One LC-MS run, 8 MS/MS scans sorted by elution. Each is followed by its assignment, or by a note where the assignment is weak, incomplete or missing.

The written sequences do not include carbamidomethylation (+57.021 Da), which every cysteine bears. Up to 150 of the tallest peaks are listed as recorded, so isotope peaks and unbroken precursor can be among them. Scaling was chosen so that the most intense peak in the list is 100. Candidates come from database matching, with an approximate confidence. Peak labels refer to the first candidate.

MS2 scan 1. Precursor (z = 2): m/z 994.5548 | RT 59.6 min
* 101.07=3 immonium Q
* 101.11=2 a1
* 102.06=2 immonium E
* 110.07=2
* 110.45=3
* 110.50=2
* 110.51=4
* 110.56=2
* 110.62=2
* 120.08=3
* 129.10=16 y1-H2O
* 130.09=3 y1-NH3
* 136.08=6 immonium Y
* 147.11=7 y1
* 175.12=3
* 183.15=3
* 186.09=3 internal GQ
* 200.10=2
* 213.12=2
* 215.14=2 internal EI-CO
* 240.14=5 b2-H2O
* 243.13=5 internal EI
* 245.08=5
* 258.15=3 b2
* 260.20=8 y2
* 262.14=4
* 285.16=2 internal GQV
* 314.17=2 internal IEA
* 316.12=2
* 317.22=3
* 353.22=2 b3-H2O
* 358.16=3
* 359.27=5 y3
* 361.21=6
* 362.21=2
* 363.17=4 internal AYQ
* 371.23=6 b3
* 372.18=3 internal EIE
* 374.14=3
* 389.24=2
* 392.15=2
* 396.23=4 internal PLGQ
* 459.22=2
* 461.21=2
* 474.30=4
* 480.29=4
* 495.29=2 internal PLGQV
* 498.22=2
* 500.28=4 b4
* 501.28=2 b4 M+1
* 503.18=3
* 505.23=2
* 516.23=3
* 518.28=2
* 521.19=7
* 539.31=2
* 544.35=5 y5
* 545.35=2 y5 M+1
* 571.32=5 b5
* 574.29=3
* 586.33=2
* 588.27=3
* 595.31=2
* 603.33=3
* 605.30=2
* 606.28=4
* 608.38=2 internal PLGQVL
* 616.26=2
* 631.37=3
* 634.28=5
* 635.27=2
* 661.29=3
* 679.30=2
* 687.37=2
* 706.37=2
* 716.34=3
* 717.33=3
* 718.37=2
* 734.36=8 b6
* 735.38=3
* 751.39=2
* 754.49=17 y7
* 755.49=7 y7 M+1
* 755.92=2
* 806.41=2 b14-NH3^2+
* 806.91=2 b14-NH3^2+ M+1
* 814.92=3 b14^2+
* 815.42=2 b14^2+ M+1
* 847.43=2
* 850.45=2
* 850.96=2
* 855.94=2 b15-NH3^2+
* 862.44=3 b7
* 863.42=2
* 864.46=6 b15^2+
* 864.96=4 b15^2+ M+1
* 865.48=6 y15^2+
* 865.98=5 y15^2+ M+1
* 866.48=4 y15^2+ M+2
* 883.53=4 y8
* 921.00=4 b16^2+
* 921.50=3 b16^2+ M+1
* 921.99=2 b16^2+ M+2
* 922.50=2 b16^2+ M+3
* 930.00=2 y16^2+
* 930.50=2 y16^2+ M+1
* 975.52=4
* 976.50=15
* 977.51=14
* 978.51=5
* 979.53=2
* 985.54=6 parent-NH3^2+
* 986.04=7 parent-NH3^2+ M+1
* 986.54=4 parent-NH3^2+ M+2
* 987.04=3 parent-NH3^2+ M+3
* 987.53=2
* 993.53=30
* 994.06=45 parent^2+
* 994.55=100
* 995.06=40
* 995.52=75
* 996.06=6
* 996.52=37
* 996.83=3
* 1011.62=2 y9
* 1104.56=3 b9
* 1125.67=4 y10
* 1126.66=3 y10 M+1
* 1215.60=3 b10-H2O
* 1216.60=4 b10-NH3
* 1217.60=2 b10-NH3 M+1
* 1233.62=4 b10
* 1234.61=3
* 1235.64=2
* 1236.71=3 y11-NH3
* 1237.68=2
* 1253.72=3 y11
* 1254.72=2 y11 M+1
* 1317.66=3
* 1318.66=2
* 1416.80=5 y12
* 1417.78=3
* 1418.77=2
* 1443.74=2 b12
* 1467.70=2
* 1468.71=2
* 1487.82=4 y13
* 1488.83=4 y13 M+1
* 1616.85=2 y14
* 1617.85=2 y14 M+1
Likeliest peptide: KEIEAYQNKEPLGQVLK as its M+1 isotope
ID confidence: confident, 99%
PTMs: none
Elemental formula: C89H147N23O28
Cleavages seen: 14 of 16
Taxon: Candida albicans

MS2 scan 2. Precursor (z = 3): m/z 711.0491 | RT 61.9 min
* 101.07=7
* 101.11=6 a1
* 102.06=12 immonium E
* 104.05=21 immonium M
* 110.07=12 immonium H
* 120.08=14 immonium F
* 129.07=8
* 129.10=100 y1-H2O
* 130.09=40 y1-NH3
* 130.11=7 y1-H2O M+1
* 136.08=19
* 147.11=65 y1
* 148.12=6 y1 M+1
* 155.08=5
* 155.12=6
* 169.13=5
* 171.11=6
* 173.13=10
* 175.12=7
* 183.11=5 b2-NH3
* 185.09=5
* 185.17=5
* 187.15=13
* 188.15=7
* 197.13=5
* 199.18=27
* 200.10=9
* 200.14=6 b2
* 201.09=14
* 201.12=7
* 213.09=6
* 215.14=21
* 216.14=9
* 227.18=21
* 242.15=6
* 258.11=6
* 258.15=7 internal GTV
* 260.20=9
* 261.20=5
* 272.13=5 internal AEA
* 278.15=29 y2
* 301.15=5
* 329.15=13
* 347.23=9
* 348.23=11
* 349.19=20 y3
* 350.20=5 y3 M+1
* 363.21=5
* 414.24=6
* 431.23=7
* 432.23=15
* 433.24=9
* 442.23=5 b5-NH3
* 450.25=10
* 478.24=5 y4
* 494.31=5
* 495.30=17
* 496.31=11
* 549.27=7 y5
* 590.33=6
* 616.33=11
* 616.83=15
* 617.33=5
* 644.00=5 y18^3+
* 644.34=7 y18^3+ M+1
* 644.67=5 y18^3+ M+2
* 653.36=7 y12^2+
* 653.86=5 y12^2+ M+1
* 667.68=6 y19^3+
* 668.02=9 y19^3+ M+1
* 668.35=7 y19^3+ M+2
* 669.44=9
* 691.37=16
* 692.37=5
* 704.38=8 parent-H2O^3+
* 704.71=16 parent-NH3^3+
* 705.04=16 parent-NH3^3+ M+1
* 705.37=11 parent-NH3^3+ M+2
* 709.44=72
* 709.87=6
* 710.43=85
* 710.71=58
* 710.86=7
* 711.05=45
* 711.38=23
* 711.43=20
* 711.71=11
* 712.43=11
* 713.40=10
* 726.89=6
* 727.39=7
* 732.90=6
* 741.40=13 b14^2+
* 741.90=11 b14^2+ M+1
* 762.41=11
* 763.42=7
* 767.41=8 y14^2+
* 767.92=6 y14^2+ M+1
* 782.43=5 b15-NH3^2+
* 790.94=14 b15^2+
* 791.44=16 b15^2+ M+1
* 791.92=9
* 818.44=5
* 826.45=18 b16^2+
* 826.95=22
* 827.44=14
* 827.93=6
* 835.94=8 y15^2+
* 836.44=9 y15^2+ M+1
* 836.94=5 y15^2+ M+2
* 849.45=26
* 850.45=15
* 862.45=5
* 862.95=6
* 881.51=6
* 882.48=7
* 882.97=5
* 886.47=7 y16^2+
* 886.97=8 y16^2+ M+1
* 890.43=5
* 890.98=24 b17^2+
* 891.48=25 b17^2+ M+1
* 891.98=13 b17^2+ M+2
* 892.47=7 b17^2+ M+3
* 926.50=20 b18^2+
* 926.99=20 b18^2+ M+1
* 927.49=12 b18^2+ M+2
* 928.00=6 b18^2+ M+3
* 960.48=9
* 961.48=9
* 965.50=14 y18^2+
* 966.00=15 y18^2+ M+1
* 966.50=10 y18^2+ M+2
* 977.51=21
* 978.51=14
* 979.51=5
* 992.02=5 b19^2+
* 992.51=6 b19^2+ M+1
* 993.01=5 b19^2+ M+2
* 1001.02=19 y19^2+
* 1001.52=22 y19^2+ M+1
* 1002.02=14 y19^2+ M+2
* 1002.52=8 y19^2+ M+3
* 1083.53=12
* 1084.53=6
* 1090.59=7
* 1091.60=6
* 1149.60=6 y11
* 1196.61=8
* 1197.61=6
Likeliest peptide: KAGTTHLDRPVFGTVAEAMK as its M+2 isotope
ID confidence: confident, 99%
PTMs: none
Elemental formula: C93H153N27O28S
Cleavages seen: 13 of 19
Taxon: Candida albicans

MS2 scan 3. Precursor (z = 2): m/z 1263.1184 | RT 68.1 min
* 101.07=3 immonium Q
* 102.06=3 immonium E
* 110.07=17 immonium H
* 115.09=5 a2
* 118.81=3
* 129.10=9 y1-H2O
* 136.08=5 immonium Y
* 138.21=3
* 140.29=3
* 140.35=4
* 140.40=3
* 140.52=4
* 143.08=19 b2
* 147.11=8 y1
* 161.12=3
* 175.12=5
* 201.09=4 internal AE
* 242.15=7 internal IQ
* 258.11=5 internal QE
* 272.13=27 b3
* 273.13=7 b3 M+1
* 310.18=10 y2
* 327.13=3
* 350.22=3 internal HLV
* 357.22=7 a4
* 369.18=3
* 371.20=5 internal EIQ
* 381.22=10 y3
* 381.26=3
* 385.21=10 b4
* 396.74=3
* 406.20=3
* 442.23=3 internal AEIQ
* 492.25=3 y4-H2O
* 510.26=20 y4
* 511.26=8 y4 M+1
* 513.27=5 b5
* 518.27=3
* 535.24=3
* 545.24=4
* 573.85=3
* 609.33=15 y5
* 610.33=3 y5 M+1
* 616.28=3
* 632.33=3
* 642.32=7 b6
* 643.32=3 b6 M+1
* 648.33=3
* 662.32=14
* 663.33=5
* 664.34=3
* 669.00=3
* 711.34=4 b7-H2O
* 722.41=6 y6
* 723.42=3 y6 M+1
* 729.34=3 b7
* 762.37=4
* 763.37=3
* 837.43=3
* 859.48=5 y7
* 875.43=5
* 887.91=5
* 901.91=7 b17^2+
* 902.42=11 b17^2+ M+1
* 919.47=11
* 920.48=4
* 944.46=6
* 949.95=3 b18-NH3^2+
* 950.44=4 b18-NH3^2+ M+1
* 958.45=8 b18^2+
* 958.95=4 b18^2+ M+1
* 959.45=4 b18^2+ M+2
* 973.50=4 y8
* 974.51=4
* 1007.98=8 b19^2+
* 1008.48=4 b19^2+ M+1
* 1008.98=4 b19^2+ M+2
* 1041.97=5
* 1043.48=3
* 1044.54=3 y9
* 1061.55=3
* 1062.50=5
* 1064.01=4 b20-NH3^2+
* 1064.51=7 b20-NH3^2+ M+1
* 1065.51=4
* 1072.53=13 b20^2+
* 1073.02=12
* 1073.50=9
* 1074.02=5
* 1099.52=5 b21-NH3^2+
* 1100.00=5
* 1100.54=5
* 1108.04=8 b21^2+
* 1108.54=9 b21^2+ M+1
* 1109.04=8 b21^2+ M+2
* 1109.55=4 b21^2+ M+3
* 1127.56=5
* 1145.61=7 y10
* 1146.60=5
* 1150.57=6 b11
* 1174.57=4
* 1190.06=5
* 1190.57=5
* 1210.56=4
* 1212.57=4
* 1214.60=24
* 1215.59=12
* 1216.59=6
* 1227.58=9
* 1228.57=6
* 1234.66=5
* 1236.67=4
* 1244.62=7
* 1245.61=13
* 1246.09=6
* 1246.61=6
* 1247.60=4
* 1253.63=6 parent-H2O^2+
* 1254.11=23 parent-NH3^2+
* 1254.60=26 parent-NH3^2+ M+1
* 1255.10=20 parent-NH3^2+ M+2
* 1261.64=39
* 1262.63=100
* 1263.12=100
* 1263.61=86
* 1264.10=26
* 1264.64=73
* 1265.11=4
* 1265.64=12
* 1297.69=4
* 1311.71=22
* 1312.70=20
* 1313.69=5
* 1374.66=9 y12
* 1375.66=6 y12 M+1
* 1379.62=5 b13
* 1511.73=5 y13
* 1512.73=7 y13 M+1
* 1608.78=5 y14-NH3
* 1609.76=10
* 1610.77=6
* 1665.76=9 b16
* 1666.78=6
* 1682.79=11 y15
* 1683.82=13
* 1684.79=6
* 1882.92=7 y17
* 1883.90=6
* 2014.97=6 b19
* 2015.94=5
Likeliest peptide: AAEIQESLGNHNDTANHLVEAYK as its M+1 isotope
ID confidence: confident, 99%
PTMs: none
Elemental formula: C107H166N32O39
Cleavages seen: 19 of 22
Taxon: Candida albicans

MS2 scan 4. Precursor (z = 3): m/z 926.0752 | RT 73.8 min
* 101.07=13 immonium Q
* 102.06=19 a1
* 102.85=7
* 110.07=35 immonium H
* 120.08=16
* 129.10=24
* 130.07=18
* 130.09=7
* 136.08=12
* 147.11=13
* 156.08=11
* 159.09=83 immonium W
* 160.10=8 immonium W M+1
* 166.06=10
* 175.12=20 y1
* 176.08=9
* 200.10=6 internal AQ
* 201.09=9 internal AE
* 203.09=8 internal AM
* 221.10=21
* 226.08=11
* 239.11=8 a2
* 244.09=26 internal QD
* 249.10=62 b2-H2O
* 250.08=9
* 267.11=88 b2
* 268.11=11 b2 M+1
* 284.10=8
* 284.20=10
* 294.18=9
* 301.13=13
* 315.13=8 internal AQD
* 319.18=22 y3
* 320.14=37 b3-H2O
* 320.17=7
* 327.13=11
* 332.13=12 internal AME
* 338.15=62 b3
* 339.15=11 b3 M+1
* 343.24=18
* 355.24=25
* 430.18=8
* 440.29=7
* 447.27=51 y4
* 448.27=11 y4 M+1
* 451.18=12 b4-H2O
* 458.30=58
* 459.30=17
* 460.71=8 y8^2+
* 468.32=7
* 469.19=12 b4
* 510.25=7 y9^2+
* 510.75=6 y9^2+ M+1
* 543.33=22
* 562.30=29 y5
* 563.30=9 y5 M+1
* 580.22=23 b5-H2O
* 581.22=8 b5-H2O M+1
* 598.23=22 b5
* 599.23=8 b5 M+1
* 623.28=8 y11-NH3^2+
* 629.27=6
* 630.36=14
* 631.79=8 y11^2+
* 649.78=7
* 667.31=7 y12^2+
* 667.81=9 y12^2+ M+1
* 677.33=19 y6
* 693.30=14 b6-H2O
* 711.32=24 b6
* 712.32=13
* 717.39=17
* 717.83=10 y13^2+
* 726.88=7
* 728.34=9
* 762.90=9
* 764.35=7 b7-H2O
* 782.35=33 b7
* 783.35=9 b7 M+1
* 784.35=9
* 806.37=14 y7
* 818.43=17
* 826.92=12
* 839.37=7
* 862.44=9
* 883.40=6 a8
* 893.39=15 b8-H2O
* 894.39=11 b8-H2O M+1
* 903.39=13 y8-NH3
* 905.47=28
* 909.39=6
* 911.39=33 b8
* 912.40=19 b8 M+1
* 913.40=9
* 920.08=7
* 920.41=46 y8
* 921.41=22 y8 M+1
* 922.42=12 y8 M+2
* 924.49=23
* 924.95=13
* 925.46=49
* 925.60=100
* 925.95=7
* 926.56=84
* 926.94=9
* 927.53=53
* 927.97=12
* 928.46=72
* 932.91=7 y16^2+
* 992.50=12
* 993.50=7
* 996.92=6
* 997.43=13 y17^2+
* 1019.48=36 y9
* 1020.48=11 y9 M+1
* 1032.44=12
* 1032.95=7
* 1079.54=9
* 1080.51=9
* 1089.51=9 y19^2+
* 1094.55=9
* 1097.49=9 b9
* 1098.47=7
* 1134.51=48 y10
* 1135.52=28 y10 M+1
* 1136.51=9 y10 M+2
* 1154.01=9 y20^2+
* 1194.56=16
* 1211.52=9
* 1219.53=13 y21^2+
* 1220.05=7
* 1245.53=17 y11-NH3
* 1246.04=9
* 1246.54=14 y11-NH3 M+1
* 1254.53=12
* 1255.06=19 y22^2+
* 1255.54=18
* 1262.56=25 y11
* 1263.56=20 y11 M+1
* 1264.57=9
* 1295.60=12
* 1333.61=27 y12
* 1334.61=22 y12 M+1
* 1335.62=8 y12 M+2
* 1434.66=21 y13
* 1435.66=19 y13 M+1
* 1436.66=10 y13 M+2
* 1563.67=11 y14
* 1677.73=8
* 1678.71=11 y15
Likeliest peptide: EHAMELAEWN[Deamidated]ETAQDVNEDDKGSR as its M+1 isotope
ID confidence: likely, 70%
Alternatives: EHAMELAEWNETAQDVNEDDKGSR as its M+2 isotope, unlikely, 20%
Deamidation and a 13C precursor both add about 1 Da.
Taxon: Candida albicans

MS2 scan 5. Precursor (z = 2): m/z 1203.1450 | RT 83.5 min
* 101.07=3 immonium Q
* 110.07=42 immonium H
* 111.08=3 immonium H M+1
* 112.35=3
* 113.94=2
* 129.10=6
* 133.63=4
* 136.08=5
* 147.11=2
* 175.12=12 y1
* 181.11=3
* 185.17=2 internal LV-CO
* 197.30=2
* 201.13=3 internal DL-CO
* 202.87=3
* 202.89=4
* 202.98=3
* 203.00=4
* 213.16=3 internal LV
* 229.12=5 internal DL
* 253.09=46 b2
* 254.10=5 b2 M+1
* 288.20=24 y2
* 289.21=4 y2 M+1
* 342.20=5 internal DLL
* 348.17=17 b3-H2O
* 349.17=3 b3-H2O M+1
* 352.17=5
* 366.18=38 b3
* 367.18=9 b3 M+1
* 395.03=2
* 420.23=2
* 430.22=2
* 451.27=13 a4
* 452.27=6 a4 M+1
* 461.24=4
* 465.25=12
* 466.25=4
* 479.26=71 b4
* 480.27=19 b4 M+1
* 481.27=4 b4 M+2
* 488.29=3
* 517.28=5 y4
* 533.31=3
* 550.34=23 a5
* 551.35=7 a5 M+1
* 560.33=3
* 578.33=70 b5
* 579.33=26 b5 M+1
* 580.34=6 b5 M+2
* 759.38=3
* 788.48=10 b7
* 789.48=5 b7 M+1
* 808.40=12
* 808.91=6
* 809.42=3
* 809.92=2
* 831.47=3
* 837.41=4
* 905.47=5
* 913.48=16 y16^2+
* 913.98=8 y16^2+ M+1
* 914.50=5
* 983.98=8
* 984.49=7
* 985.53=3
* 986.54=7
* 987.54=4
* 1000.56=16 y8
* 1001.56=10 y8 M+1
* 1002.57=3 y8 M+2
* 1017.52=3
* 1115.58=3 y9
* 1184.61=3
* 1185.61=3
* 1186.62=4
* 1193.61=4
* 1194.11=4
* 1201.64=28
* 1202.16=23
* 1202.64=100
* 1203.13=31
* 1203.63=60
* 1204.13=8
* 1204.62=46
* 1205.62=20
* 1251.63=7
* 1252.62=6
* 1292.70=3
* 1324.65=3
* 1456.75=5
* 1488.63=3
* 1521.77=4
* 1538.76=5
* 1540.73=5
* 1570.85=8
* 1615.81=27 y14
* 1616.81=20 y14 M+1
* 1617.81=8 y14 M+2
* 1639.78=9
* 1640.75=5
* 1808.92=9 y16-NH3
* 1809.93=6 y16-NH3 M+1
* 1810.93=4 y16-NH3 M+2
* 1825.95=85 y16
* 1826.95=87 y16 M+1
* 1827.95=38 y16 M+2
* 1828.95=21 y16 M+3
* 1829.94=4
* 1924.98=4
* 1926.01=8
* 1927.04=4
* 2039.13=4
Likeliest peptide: HDLLVPLPSNTTDKNQINDLR as its M+2 isotope
ID confidence: confident, 99%
PTMs: none
Elemental formula: C103H171N31O35
Cleavages seen: 10 of 20
Taxon: Candida albicans

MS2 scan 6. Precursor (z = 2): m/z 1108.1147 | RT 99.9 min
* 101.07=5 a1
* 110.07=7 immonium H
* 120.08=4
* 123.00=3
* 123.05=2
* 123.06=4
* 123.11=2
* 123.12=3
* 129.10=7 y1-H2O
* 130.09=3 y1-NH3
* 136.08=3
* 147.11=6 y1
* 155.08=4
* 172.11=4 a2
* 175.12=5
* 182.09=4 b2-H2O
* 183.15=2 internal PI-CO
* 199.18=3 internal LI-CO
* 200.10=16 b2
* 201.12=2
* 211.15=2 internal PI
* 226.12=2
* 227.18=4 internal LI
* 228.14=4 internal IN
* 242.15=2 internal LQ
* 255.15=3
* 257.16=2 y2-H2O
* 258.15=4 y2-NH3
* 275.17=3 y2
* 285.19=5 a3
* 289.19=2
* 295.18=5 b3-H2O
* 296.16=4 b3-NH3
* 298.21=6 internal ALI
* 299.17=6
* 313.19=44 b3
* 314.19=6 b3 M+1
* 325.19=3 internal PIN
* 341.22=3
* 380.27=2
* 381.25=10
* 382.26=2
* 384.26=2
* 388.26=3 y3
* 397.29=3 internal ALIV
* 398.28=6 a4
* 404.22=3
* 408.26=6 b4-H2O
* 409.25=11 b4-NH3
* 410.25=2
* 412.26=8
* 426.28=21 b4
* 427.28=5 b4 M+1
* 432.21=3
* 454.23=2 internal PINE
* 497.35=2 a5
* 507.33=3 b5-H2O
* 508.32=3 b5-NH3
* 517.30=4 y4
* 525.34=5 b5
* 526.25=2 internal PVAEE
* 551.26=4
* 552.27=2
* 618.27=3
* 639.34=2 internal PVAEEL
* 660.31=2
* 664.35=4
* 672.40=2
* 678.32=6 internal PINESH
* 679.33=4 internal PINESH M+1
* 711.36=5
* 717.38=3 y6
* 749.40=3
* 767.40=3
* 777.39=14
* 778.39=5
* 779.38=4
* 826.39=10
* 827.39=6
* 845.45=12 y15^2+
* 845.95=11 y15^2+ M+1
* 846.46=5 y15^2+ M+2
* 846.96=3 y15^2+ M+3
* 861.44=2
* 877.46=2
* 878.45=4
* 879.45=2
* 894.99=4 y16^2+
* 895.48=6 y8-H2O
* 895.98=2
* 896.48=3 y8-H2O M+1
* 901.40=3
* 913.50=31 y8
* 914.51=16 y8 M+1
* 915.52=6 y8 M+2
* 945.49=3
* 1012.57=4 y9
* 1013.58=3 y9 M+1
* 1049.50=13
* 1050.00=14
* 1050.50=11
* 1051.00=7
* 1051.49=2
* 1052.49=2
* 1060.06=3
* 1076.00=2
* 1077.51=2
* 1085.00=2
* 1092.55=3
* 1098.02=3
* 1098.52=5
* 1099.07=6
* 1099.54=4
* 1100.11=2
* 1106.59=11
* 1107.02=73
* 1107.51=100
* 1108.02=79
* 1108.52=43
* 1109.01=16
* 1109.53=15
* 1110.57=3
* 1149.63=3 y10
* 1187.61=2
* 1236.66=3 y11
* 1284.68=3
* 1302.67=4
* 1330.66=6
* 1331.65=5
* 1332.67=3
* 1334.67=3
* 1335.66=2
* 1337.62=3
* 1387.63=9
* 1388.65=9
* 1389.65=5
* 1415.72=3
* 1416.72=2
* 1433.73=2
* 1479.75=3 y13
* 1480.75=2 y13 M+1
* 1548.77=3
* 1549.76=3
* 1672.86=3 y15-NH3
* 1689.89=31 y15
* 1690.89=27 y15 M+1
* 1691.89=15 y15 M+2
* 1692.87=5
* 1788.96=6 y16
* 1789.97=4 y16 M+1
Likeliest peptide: QALIVPINESHVPVAEELQK as its M+1 isotope
ID confidence: confident, 99%
PTMs: none
Elemental formula: C99H164N26O31
Cleavages seen: 14 of 19
Taxon: Candida albicans

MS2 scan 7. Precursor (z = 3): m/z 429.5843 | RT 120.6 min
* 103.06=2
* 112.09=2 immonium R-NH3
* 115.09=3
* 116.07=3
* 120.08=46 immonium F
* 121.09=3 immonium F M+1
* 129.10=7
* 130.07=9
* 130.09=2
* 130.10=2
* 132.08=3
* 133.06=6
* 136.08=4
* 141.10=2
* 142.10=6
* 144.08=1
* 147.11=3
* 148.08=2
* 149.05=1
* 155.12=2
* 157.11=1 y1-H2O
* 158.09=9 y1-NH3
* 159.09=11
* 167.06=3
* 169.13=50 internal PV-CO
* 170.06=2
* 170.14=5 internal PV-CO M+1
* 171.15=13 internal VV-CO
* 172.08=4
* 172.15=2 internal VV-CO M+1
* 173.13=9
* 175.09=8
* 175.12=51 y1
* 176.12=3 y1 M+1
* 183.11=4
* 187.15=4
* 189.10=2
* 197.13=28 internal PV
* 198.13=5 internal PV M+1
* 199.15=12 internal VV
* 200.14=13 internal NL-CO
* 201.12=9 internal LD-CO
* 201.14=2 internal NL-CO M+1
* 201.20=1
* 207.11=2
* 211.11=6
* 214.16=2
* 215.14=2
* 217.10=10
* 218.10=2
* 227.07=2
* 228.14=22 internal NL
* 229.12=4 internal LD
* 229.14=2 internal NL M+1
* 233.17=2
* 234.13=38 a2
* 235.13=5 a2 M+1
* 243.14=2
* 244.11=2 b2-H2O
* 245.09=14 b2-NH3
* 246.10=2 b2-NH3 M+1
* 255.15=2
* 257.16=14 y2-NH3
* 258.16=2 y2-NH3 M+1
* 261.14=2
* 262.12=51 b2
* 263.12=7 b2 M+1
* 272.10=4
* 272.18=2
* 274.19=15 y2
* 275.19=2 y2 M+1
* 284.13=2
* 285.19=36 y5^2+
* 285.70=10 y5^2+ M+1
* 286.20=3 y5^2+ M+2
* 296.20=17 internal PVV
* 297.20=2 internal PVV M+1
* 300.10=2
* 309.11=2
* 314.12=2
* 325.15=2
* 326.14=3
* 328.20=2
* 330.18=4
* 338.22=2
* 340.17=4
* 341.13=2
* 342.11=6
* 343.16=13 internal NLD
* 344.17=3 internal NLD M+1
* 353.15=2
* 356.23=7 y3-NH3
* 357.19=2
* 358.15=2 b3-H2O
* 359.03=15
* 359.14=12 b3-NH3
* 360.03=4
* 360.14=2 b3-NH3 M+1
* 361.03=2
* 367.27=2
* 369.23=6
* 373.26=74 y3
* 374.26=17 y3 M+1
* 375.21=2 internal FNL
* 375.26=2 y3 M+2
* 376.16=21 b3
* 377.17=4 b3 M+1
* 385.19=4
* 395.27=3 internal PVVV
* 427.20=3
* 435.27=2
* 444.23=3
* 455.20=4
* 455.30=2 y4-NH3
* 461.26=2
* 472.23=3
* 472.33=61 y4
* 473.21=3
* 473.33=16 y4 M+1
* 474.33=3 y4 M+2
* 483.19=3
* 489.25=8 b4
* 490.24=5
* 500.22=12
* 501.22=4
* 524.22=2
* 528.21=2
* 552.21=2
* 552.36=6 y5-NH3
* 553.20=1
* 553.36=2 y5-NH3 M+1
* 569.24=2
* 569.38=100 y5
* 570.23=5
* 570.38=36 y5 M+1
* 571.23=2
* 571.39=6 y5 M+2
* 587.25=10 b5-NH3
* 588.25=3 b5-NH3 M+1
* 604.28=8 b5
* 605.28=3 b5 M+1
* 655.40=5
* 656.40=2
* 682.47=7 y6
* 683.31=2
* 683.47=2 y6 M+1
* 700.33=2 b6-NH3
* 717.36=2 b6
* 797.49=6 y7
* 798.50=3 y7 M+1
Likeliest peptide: NFNLDIPVVVR as its M+1 isotope
ID confidence: confident, 99%
PTMs: none
Elemental formula: C59H96N16O16
Cleavages seen: 9 of 10
Taxon: Candida albicans

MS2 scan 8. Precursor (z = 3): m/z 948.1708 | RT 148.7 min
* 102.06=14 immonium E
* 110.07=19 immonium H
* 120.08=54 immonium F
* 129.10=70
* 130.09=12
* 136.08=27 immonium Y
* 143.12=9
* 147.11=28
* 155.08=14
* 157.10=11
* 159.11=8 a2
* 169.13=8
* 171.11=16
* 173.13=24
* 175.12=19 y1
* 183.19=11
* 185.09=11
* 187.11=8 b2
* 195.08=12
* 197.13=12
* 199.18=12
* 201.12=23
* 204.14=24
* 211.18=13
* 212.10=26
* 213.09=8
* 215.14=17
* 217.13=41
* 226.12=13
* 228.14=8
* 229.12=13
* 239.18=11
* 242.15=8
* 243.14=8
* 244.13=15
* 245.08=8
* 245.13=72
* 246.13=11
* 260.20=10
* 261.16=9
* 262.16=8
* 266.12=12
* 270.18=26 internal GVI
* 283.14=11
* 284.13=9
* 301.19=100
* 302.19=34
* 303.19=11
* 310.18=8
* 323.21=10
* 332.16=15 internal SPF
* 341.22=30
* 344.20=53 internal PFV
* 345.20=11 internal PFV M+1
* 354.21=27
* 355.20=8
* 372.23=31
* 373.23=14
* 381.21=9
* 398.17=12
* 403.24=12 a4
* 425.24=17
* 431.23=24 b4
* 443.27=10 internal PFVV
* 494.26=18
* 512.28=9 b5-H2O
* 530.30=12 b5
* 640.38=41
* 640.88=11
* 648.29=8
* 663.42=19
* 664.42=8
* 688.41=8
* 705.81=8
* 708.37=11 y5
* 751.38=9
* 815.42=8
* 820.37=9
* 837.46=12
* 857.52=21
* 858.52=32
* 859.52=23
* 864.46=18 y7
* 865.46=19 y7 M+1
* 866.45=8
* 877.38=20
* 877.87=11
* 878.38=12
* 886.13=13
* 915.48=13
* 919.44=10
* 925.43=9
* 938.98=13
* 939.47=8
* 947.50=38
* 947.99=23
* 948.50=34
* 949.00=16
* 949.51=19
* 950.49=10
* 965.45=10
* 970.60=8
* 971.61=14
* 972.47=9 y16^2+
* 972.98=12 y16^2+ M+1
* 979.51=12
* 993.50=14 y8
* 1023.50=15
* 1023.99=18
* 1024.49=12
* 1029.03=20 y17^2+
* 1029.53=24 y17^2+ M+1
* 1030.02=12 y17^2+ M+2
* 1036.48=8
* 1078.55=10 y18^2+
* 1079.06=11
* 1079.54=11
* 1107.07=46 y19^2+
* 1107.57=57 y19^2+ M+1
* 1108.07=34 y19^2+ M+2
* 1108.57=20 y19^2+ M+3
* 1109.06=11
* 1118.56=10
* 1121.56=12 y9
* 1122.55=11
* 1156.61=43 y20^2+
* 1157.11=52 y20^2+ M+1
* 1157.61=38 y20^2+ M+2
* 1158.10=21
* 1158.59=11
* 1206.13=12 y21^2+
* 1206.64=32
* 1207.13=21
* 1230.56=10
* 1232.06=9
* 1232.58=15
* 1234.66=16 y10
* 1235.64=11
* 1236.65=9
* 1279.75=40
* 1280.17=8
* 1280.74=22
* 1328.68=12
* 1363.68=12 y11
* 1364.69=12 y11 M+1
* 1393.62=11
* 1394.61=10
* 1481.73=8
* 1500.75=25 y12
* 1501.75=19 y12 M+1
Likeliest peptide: VSPFVVGVIDAEKHELQEGVYELQR as its M+1 isotope
ID confidence: confident, 99%
PTMs: none
Elemental formula: C128H201N33O40
Cleavages seen: 15 of 24
Taxon: Candida albicans

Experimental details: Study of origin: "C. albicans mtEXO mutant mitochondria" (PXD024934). The biological material was derived from Candida albicans. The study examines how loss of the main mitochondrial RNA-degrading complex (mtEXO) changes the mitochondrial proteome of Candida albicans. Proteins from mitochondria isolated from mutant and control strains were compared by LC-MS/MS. Sample conditions: material: isolated mitochondria; extract: FASP trypsin digest. Digest: trypsin. Fragmentation: HCD; instrument: LTQ Orbitrap Elite.